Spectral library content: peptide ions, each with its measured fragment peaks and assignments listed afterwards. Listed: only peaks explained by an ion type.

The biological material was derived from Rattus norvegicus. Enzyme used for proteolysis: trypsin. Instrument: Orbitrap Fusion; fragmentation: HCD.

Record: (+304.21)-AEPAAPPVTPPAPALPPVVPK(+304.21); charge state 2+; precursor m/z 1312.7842
167.118  3 "internal PP-CO"
169.097  4 "internal PA"
195.113  6 "internal PP"
197.128  3 "internal PV"
266.150  14 "internal APP"
282.181  2 "internal PAL"
294.181  18 "internal PPV"
305.214  11 "cleaved tag"
337.187  3 "internal PAAP"
348.257  4 "a1"
363.203  3 "internal PPAP"
376.252  22 "b1"
393.250  17 "internal PPVV"
395.229  13 "internal PPVT"
434.240  14 "internal PAAPP"
450.271  2 "internal PAPAL"
451.320  14 "y1"
477.299  5 "a2"
505.294  50 "b2"
547.324  24 "internal PPAPAL"
548.373  100 "y2"
575.355  3 "internal PALPPV"
602.347  6 "b3"
645.388  10 "a4"
647.441  17 "y3"
673.384  38 "b4"
716.426  15 "a5"
726.409  2 "b5-H2O"
743.969  3 "y12++"
744.421  77 "b5"
744.469  5 "y12++ isotope"
841.473  3 "b6"
843.562  4 "y5"
940.615  36 "y6"
1037.594  6 "b8"
1120.631  3 "b9-H2O"
1138.643  7 "b9"
1486.931  3 "y12"
1487.934  4 "y12 isotope"
Probability correct: 99%

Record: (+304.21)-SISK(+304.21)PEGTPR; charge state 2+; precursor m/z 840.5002
175.119  31 "y1"
255.145  24 "y2-NH3"
272.171  28 "y2"
305.214  31 "cleaved tag"
364.251  10 "a1"
385.172  7 "internal PEGT"
392.246  46 "b1"
412.230  36 "y4-H2O"
430.241  100 "y4"
477.335  8 "a2"
487.320  9 "b2-H2O"
505.331  18 "b2"
574.351  6 "b3-H2O"
592.362  14 "b3"
656.336  57 "y6"
704.917  7 "b8++"
831.494  13 "parent-H2O++"
831.991  17 "parent-NH3++"
996.671  6 "a4"
1006.654  10 "b4-H2O"
1024.665  19 "b4"
1088.639  13 "y7"
1175.667  19 "y8"
1250.758  9 "b6"
1288.755  10 "y9"
Probability correct: 99%

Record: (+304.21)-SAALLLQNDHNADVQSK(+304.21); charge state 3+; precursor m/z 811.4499
225.098  8 "internal DH-CO"
252.109  11 "internal HN"
253.093  8 "internal DH"
305.214  25 "cleaved tag"
358.135  6 "internal QND"
367.136  6 "internal NDH"
392.246  23 "b1"
438.173  10 "internal DHNA"
451.320  34 "y1"
463.283  25 "b2"
506.326  8 "a3"
534.320  69 "b3"
538.352  55 "y2"
601.825  8 "y8++"
619.409  8 "a4"
647.404  100 "b4"
649.383  12 "y3-NH3"
666.410  39 "y3"
684.383  13 "b10++"
741.404  20 "b11++"
760.488  79 "b5"
765.478  31 "y4"
776.924  7 "b12++"
777.424  8 "b12++ isotope"
805.777  7 "parent-NH3+++"
806.109  16 "parent-NH3+++ isotope"
825.925  10 "b13-NH3++"
826.426  13 "b13-NH3++ isotope"
834.437  23 "b13++"
873.572  28 "b6"
880.505  20 "y5"
951.541  22 "y6"
1001.631  13 "b7"
1065.584  19 "y7"
1202.643  7 "y8"
1230.699  22 "b9"
Probability correct: 99%

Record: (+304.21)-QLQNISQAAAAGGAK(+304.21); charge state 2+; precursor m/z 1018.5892
305.215  21 "cleaved tag"
405.277  24 "a1"
433.273  100 "b1"
451.320  50 "y1"
518.362  14 "a2"
522.356  10 "y2"
546.357  36 "b2"
579.378  13 "y3"
636.400  47 "y4"
646.420  8 "a3"
674.415  47 "b3"
707.437  29 "y5"
760.462  13 "a4"
778.475  24 "y6"
788.459  51 "b4"
849.510  12 "y7"
873.547  10 "a5"
901.543  28 "b5"
920.544  9 "y8"
988.573  8 "b6"
1116.634  9 "b7"
1135.633  12 "y10"
1187.668  11 "b8"
1258.703  8 "b9"
1259.707  8 "b9 isotope"
Probability correct: 99%

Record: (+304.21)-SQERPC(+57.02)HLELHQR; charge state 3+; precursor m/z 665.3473
158.092  12 "y1-NH3"
175.119  100 "y1"
286.151  19 "y2-NH3"
303.178  17 "y2"
305.215  13 "cleaved tag"
392.246  18 "b1"
403.227  16 "b4++"
423.209  17 "y3-NH3"
440.236  17 "y3"
520.305  13 "b2"
553.320  63 "y4"
600.299  19 "b7++"
649.349  12 "b3"
656.839  11 "b8++"
659.674  49 "parent-NH3+++"
673.349  36 "y10++"
682.362  16 "y5"
721.363  54 "b9++"
777.905  45 "b10++"
795.448  34 "y6"
846.434  22 "b11++"
932.506  22 "y7"
1189.590  78 "y9"
Probability correct: 99%

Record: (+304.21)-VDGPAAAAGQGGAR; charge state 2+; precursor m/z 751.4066
158.092  5 "y1-NH3"
175.119  17 "y1"
305.215  14 "cleaved tag"
343.172  4 "y4-NH3"
376.288  13 "a1"
404.283  18 "b1"
519.310  23 "b2"
576.331  3 "b3"
616.318  5 "y7"
687.353  5 "y8"
744.421  11 "b5"
758.389  4 "y9"
815.457  7 "b6"
926.481  7 "y11"
966.475  6 "y12-NH3"
983.501  100 "y12"
1098.527  15 "y13"
Probability correct: 99%